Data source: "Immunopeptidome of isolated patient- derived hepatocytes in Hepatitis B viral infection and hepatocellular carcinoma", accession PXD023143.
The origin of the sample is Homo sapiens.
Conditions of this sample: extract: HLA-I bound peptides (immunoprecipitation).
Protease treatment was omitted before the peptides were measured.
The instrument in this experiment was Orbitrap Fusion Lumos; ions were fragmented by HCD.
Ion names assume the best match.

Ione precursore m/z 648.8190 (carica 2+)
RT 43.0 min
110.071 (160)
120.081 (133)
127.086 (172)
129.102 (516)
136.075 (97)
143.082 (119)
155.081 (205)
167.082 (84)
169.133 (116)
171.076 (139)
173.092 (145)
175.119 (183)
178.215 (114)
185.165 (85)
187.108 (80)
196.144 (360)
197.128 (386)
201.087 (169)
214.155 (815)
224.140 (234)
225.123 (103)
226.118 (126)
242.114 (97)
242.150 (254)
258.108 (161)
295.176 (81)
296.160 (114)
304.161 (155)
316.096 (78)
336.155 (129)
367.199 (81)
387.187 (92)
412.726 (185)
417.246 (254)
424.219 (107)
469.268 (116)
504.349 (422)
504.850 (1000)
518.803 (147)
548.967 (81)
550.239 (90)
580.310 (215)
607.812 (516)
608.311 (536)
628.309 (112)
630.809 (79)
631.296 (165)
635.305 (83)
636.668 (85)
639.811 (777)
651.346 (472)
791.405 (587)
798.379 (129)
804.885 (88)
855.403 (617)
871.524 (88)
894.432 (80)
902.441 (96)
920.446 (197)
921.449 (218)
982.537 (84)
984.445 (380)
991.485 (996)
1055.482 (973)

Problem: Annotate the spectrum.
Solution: 175.119 y1 | 304.161 y2 | 417.246 y3 | 580.310 y4 | 651.346 y5 | 798.379 y6 | 855.403 y7 | 984.445 y8 | 1055.482 y9 | 242.150 b2 | 791.405 y7-CH4SO | 920.446 y8-CH4SO | 991.485 y9-CH4SO | 224.140 b2-H2O | 225.123 b2-NH3 | 295.176 b3-H2O | 296.160 b3-NH3 | 424.219 b4-H2O | 214.155 a2 | 639.811 precursor-H2O^2 | 258.108 AEG internal | 136.075 Imm-Y | 921.449 y8-CH4SO+i

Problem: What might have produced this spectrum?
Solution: QIAEGM(+15.99)AYIER (confidence 99%)

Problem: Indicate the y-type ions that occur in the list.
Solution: y1, y2, y3, y4, y5, y6, y7, y8 and y9.

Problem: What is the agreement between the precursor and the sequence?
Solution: Expected m/z 648.8163; deviation +4.2 ppm.

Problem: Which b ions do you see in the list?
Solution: b2.